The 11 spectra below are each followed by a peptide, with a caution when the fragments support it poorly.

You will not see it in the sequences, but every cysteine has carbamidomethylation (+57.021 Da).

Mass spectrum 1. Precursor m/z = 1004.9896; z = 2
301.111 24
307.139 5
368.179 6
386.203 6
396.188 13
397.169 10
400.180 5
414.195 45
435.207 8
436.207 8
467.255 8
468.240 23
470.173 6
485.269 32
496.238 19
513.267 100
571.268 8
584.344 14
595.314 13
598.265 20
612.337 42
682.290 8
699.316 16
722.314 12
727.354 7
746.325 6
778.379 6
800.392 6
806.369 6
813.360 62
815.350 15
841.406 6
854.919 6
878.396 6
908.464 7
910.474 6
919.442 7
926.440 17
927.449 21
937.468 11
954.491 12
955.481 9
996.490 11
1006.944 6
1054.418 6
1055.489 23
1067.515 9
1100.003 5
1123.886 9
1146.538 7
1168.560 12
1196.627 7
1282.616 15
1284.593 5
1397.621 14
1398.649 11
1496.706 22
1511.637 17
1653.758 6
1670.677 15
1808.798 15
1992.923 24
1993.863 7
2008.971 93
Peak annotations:
m/z 307.139: y2 +CK
m/z 435.207: y3 +Q
m/z 598.265: y4 +Y
m/z 699.316: y5 +T
m/z 813.360: y6 +N
m/z 926.440: y7 +I
m/z 1055.489: y8 +E
m/z 1168.560: y9 +L
m/z 1282.616: y10 +N
m/z 1397.621: y11 +D
m/z 1496.706: y12 +V
m/z 854.919: y14++ +LV
m/z 301.111: b3 +N[Deamidated]GQ
m/z 414.195: b4 +L
m/z 513.267: b5 +V
m/z 612.337: b6 +V
m/z 727.354: b7 +D
m/z 841.406: b8 +N
m/z 954.491: b9 +L
m/z 1196.627: b11 +EI
m/z 682.290: y5-NH3
m/z 396.188: b4-H2O
m/z 397.169: b4-NH3
m/z 496.238: b5-NH3
m/z 595.314: b6-NH3
m/z 937.468: b9-NH3
m/z 386.203: a4
m/z 485.269: a5
m/z 584.344: a6
m/z 996.490: p-NH3++
m/z 2008.971: p
Suggested sequence: N[Deamidated]GQLVVDNLEINTYQCK - 65%; or NGQ[Deamidated]LVVDNLEINTYQCK - 25%
The fragments leave the site open.
Species: Mus musculus; Measured neutral mass: 2007.965 Da

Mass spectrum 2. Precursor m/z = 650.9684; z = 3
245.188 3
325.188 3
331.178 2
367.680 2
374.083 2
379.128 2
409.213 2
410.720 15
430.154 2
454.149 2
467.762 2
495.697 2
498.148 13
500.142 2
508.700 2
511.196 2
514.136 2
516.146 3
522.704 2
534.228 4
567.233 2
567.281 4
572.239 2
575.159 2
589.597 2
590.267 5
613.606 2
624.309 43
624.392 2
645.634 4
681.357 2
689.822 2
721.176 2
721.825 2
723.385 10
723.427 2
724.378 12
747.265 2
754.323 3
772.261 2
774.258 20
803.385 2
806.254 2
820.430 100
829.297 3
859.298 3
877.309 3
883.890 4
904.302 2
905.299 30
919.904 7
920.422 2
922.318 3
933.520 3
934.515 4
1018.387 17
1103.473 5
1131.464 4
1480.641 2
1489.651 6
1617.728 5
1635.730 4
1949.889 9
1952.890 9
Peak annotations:
m/z 409.213: y3 +SFR
m/z 567.281: y5 +AS
m/z 624.309: y6 +G
m/z 723.385: y7 +V
m/z 820.430: y8 +P
m/z 410.720: y8++
m/z 933.520: y9 +L
m/z 1635.730: y14
m/z 883.890: y15++ +M
m/z 589.597: y15+++
m/z 905.299: b7
m/z 1018.387: b8 +I
m/z 1131.464: b9 +L
m/z 803.385: y8-NH3
m/z 1489.651: y13-H2O
m/z 1617.728: y14-H2O
m/z 934.515: y9 13C
Suggested sequence: LAMQEFM[Oxidation]ILPVGASSFR and a calcium ion in place of two protons (+37.947 Da), position not fixed by the fragments - 80%; or LAM[Oxidation]QEFMILPVGASSFR + a calcium ion in place of two protons (+37.947 Da) (site open) - 10%
The fragments leave the site open.
Measured neutral mass: 1949.883 Da

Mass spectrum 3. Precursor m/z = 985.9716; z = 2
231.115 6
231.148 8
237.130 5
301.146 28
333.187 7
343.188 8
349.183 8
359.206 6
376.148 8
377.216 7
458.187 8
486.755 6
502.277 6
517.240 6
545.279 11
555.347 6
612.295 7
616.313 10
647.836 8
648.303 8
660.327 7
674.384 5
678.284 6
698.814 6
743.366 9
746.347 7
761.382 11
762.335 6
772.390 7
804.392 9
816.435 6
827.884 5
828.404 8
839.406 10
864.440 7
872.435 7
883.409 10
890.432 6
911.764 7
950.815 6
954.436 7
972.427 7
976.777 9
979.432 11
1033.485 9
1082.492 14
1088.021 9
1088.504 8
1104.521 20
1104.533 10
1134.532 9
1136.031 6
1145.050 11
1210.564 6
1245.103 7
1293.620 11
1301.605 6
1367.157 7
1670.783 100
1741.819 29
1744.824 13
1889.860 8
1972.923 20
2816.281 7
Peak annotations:
m/z 839.406: y7
m/z 954.436: y8 +N[Deamidated]
m/z 1082.492: y9 +Q
m/z 1210.564: y10 +Q
m/z 1670.783: y14
m/z 1741.819: y15 +A
m/z 301.146: b3 +TQA
m/z 648.303: b6 +PSY
m/z 761.382: b7 +L
m/z 743.366: b7-H2O
Suggested sequence: TQAPSYLQQN[Deamidated]GVQNYMK - 90%
Theoretical neutral mass: 1969.9204 Da; Intensity explained: 34%; Bond coverage: 7 of 16; Species: Mus musculus; Measured neutral mass: 1969.929 Da; Order not shown by the fragments: T1-Q2, P4-Y6, G11-K17

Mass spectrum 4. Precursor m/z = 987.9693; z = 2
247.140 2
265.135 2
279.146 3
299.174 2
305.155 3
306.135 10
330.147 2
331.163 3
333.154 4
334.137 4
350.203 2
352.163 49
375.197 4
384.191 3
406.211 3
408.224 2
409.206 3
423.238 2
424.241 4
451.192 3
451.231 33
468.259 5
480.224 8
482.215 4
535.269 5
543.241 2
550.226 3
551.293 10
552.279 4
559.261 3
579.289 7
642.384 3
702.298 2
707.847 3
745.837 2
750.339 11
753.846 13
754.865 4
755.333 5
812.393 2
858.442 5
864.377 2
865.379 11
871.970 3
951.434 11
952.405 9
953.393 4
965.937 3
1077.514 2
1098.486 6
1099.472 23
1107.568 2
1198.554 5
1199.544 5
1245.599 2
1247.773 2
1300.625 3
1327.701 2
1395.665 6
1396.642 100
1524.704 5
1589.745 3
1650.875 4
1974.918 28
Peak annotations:
m/z 550.226: y4
m/z 750.339: y6 +VT
m/z 865.379: y7 +N[Deamidated]
m/z 952.405: y8 +S
m/z 1099.472: y9 +F
m/z 1198.554: y10 +V
m/z 1396.642: y12 +PT
m/z 1524.704: y13 +Q
m/z 812.393: y14++ +V
m/z 352.163: b3 +GFF
m/z 451.231: b4 +V
m/z 579.289: b5 +Q
m/z 753.846: y13-H2O++
m/z 858.442: b8-H2O
m/z 423.238: a4
m/z 1974.918: p
Suggested sequence: GFFVQPTVFSN[Deamidated]VTDEMR - 98%
Theoretical neutral mass: 1973.9193 Da; Intensity explained: 63%; Bond coverage: 9 of 16; Measured neutral mass: 1973.924 Da; Order not shown by the fragments: G1-F3, P6-T7, V12-T13, D14-R17

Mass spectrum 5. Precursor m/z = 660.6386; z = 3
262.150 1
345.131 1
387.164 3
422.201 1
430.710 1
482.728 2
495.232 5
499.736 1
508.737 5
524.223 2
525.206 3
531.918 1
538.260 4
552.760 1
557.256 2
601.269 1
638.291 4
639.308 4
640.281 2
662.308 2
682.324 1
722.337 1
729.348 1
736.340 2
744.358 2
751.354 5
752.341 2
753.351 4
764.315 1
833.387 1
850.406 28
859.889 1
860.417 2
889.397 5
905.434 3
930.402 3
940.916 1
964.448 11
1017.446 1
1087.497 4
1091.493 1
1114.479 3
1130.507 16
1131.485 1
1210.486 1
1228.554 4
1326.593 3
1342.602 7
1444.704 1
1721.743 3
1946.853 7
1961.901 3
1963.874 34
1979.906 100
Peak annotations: no ion series assigned
Suggested sequence: no peptide assigned
Measured neutral mass: 1978.894 Da

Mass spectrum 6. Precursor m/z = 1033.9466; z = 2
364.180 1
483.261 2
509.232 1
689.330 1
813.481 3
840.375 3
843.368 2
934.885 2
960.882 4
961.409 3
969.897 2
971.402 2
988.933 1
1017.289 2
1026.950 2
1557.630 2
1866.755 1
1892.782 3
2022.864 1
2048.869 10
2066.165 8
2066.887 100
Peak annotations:
m/z 689.330: y6
m/z 1866.755: y15
m/z 364.180: b3 +TVY
m/z 961.409: b8
m/z 960.882: b16++
Suggested sequence: TVYFAEEVQCEGNSFHK with a sodium ion in place of a proton (+21.982 Da) (unlocalised) - 40%
Measured neutral mass: 2065.879 Da

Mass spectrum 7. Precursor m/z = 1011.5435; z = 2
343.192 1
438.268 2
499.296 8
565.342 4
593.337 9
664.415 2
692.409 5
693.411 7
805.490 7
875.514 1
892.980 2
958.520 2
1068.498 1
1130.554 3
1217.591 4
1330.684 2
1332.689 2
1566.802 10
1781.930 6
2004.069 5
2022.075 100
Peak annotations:
m/z 499.296: y5
m/z 958.520: y9
m/z 1130.554: y11 +GD
m/z 1217.591: y12 +S
m/z 1330.684: y13 +L
m/z 1566.802: y15 +HV
m/z 343.192: b3 +IQT
m/z 593.337: b5 +LH
m/z 692.409: b6 +V
m/z 805.490: b7 +L
m/z 438.268: b4-H2O
m/z 565.342: a5
m/z 664.415: a6
m/z 2022.075: p
Suggested sequence: IQTLHVLSGDMSQLPAGVR - 90%
Theoretical neutral mass: 2021.0728 Da; Intensity explained: 87%; Bond coverage: 8 of 18; Species: Mus musculus; Measured neutral mass: 2021.072 Da; Cleavage: one end was not made by the enzyme; Order not shown by the fragments: I1-T3, G9-D10, M11-L14, P15-R19

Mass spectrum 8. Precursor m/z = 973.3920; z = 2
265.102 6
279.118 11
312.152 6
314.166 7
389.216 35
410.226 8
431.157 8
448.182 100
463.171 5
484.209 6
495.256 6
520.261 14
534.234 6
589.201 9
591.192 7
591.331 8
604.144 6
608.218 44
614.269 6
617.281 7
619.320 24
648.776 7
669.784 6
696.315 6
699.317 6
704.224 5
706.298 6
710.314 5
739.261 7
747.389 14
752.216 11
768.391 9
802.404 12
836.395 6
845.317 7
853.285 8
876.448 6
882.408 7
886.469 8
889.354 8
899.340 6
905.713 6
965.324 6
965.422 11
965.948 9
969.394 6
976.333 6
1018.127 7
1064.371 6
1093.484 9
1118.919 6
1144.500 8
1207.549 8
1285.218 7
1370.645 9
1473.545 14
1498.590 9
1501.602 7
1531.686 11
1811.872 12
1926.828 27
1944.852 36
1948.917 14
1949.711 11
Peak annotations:
m/z 448.182: y4
m/z 608.218: y5 +C
m/z 739.261: y6 +M
m/z 853.285: y7 +N
m/z 389.216: b3 +LQF
m/z 520.261: b4 +M
m/z 619.320: b5 +V
m/z 747.389: b6 +Q
m/z 1093.484: b9 +GCE
m/z 1498.590: b12 +NMC
m/z 431.157: y4-NH3
m/z 591.192: y5-NH3
m/z 965.324: y8-NH3
m/z 591.331: a5
Suggested sequence: LQFMVQGCENMCPSMN - 99%
Theoretical neutral mass: 1944.7661 Da; Intensity explained: 41%; Bond coverage: 8 of 15; Species: Mus musculus; Measured neutral mass: 1944.769 Da; Cleavage: one end was not made by the enzyme; Order not shown by the fragments: L1-F3, G7-E9, P13-N16

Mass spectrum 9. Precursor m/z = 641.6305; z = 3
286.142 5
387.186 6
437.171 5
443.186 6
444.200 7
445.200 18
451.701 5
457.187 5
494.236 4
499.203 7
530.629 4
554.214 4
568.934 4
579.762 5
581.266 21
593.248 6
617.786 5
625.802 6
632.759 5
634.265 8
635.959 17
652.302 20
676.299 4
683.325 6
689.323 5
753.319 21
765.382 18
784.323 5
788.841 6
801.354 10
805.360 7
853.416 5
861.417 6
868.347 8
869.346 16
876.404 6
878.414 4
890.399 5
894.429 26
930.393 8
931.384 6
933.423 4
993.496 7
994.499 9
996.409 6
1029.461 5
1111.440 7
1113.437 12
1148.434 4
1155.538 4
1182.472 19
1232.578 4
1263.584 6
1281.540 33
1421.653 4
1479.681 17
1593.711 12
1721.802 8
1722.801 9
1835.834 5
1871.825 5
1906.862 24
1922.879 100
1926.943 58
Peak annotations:
m/z 444.200: y3 +CHK
m/z 581.266: y4 +H
m/z 652.302: y5 +A
m/z 765.382: y6 +I
m/z 894.429: y7 +E
m/z 993.496: y8 +V
m/z 625.802: y10++ +QE
m/z 1421.653: y12 +GN
m/z 1593.711: y14 +N[Deamidated]G
m/z 1721.802: y15 +K
m/z 861.417: y15++
m/z 1835.834: y16 +N
m/z 445.200: b4
m/z 801.354: b8
m/z 930.393: b9 +E
m/z 1029.461: b10 +V
m/z 579.762: b11++ +E
m/z 1479.681: b14 +IAH
m/z 876.404: y7-H2O
m/z 1232.578: y10-H2O
m/z 788.841: y14-NH3++
m/z 784.323: b8-NH3
m/z 457.187: b9-NH3++
m/z 635.959: p-NH3+++
m/z 1922.879: p
m/z 994.499: y8 13C
m/z 1722.801: y15 13C
Suggested sequence: SNKN[Deamidated]GGNQEVEIAHCHK - 85%; or SNKNGGN[Deamidated]QEVEIAHCHK - 10%
The fragments leave the site open.
Theoretical neutral mass: 1921.8701 Da; Intensity explained: 51%; Bond coverage: 13 of 16; Species: Mus musculus; Measured neutral mass: 1921.870 Da; Order not shown by the fragments: G6-N7, C15-K17

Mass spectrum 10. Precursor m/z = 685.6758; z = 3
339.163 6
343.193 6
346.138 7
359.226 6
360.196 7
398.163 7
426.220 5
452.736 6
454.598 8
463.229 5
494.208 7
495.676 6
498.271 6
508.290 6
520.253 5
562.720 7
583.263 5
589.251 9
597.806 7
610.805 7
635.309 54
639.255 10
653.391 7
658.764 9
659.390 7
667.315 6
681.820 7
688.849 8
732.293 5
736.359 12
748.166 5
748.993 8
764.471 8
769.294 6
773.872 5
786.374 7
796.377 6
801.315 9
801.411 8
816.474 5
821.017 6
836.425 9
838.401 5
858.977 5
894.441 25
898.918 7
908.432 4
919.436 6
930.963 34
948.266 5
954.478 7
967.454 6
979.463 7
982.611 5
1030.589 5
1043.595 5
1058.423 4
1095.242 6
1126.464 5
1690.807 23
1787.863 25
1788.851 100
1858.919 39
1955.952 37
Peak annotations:
m/z 635.309: y5
m/z 736.359: y6 +T
m/z 681.820: y11++
m/z 1690.807: y14 +TNL
m/z 1787.863: y15 +P
m/z 894.441: y15++
m/z 1858.919: y16 +A
m/z 1955.952: y17 +P
m/z 520.253: y4-H2O
m/z 786.374: y13-H2O++
Suggested sequence: VPAPTNLQFTEVTPESFR, carrying a sodium ion in place of a proton (+21.982 Da) at an undetermined site - 40%
Measured neutral mass: 2054.006 Da

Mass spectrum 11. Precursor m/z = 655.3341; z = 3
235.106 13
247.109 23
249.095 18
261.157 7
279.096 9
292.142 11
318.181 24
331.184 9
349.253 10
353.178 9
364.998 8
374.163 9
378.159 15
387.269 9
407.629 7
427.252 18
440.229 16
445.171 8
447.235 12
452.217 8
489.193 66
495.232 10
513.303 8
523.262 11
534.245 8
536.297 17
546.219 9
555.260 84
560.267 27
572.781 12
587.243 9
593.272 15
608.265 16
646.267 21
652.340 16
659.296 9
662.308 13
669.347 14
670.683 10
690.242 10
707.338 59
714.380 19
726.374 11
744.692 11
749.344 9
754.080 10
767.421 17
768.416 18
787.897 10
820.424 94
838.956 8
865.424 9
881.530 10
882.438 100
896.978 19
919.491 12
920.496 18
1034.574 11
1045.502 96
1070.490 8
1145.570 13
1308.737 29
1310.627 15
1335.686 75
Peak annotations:
m/z 440.229: y3 +QHR
m/z 555.260: y4 +D
m/z 767.421: y6 +VL
m/z 882.438: y7 +D
m/z 1045.502: y8 +Y
m/z 523.262: y8++
m/z 572.781: y9++ +V
m/z 560.267: b5
m/z 707.338: b6 +F
m/z 820.424: b7 +L
m/z 919.491: b8 +V
m/z 865.424: y7-NH3
m/z 318.181: a3
m/z 261.157: int. FL
m/z 279.096: int. YD
Suggested sequence: VT[Dehydrated]YVDFLVYDVLDQHR - 50%; or VTYVD[Dehydrated]FLVYDVLDQHR - 40%
The fragments leave the site open.
Species: Mus musculus; Measured neutral mass: 1962.980 Da

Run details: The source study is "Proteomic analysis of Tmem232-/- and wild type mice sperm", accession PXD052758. In terms of species, the sample is from Mus musculus. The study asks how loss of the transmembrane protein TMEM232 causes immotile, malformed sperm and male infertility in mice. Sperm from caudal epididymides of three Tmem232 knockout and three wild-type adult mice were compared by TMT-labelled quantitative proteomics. Proteins were subjected to digestion with trypsin. Run on timsTOF Pro. Processing: isotope clusters collapsed and converted to charge 1; other peaks left as measured.